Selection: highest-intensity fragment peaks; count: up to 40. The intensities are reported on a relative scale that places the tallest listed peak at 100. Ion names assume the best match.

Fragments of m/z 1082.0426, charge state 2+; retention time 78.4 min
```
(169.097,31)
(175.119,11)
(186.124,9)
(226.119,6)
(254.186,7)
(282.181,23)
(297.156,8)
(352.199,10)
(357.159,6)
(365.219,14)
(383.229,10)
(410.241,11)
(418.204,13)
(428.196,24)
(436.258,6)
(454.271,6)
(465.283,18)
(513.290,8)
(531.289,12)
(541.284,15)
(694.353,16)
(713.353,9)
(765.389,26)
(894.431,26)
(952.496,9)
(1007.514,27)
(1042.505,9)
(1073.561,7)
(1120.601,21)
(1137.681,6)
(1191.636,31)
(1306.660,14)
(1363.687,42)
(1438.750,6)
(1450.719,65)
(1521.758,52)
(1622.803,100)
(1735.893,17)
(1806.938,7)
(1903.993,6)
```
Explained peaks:
175.119: y1 +R
418.204: y3 +NE
531.289: y4 +I
694.353: y5 +Y
765.389: y6 +A
894.431: y7 +E
1007.514: y8 +L
1120.601: y9 +L
1191.636: y10 +A
1306.660: y11 +D
1363.687: y12 +G
1450.719: y13 +S
1521.758: y14 +A
1622.803: y15 +T
1735.893: y16 +I
1806.938: y17 +A
1903.993: y18 +P
952.496: y18++
357.159: b4
428.196: b5 +A
541.284: b6 +I
513.290: a6
169.097: PA internal
282.181: PAI internal
383.229: PAIT internal
Interpretation: AGMPAITASGDALLEAYINER, probability 0.99
Chemical formula: C93H151N25O32S
Calculated monoisotopic mass: 2162.0678 Da
Precursor error: +1.3 ppm
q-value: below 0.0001
Observed mass: 2162.071 Da
Order not fixed by the main ion series: A1-M3, N19-E20

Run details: The sample comes from Maribacter sp. MAR_2009_72. The study asks how particle-associated Maribacter strains degrade laminarin without a canonical polysaccharide utilization locus. Maribacter sp. MAR_2009_72 was grown on limiting casamino acids alone or with added laminarin, glucose or galactose, in triplicate cultures, and whole-cell proteomes were compared. Protein digestion was performed with trypsin. MS2 spectra: HCD, acquired on Q Exactive HF.